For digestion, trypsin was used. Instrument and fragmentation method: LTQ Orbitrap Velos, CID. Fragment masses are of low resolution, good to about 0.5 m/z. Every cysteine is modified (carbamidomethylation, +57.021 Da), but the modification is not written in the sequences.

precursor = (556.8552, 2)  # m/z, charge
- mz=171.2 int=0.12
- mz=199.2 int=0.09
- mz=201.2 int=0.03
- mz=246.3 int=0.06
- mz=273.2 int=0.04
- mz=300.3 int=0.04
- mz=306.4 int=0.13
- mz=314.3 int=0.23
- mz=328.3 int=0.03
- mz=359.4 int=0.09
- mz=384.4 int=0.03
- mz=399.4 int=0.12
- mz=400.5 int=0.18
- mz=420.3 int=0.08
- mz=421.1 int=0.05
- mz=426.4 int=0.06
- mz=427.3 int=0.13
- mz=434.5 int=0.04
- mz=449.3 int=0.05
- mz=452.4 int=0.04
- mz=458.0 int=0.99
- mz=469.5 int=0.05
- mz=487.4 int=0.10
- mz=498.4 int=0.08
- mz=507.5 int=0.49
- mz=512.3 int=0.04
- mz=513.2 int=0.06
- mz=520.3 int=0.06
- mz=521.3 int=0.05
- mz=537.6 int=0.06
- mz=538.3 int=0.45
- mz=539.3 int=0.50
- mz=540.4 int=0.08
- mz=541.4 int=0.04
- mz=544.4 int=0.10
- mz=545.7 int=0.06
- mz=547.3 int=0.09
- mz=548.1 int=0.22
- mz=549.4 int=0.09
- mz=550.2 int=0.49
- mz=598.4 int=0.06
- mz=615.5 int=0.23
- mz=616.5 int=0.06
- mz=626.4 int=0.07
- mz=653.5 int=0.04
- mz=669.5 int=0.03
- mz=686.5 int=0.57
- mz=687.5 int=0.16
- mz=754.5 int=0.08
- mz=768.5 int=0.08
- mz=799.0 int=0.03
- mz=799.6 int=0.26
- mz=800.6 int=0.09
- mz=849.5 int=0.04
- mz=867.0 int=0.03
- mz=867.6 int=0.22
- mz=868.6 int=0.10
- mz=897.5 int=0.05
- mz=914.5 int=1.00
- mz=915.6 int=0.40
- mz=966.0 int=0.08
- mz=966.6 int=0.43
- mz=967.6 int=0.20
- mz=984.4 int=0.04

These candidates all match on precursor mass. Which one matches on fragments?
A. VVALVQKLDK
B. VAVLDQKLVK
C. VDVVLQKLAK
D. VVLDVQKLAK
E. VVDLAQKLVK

VVDLAQKLVK, labeled E. The b and y ion matches total 6 for A, 12 for B, 5 for C, 7 for D and 19 for E.

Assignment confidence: very high
Labelled peaks: y(2) at 246.3, y(3) at 359.4, y(4) at 487.4, y(5) at 615.5, y(6) at 686.5, y(7) at 799.6, y(7)++ at 400.5, y(8) at 914.5, y(8)++ at 458.0, y(9)++ at 507.5, b(2) at 199.2, b(3) at 314.3, b(4) at 427.3, b(5) at 498.4, b(6) at 626.4, b(7) at 754.5, b(8) at 867.6, b(9) at 966.6, y(4)-H2O at 469.5, y(6)-NH3 at 669.5, y(8)-NH3 at 897.5, b(8)-H2O at 849.5, a(2) at 171.2, a(4) at 399.4, precursor-H2O++ at 548.1, y(5) M+1 at 616.5, y(6) M+1 at 687.5, y(7) M+1 at 800.6, b(8) M+1 at 868.6, y(8) M+1 at 915.6, b(9) M+1 at 967.6